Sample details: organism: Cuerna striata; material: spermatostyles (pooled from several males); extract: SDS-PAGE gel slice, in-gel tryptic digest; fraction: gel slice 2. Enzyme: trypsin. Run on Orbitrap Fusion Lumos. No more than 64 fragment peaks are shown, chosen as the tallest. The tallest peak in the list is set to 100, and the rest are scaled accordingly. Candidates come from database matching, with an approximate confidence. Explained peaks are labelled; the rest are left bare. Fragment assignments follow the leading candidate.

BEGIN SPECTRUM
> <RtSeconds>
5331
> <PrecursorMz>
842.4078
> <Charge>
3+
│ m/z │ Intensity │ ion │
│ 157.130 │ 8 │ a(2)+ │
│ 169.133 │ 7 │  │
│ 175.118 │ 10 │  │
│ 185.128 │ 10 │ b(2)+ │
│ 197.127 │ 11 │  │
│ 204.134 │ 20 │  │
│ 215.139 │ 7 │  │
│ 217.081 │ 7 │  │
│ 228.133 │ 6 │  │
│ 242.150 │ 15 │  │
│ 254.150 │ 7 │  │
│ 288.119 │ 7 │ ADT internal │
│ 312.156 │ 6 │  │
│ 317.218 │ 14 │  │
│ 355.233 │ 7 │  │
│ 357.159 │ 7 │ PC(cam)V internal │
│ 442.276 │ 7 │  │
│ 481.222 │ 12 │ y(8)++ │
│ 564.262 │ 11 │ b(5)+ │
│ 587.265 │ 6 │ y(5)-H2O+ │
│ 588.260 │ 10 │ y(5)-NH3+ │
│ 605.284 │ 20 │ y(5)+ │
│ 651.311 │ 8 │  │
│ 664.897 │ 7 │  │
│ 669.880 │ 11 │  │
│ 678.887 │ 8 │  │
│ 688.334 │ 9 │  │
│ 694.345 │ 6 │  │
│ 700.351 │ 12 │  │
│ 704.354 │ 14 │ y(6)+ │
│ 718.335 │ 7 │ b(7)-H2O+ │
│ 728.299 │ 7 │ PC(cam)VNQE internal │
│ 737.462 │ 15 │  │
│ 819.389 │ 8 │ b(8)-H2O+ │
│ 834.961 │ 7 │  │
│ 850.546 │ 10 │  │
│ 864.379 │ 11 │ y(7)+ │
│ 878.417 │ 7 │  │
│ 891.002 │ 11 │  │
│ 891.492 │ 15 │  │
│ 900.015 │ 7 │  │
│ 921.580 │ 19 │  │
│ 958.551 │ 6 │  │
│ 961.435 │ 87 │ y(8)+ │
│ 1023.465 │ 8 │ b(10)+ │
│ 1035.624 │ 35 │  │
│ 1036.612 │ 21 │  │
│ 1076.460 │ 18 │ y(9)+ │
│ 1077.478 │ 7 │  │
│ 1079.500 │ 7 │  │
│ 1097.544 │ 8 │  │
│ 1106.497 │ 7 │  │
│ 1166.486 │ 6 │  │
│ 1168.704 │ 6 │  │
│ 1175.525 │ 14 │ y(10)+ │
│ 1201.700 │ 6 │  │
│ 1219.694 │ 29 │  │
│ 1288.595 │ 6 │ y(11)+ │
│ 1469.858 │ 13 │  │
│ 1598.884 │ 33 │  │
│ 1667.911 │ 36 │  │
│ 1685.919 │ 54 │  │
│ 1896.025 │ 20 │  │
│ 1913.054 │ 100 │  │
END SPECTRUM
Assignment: IADTYATTADLTLVDPC(cam)VNQESK
Match confidence: strong
Modified residues: carbamidomethylation on C17 | Elemental formula: C107H173N27O41S | Calculated mass: 2524.2003 Da | Mass error: +0.5 ppm | Share of listed intensity explained: 29% | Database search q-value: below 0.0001 | Protein match: Ciliary microtubule inner protein 2A-C-like domain-containing protein (g.27470, A0A1B6GGD5) | Protein positions: 214-236 | Measured neutral mass: 2524.202 Da | Order not shown by the fragments: I1-A2, D3-Y5, A6-D10, L11-T12, N19-K23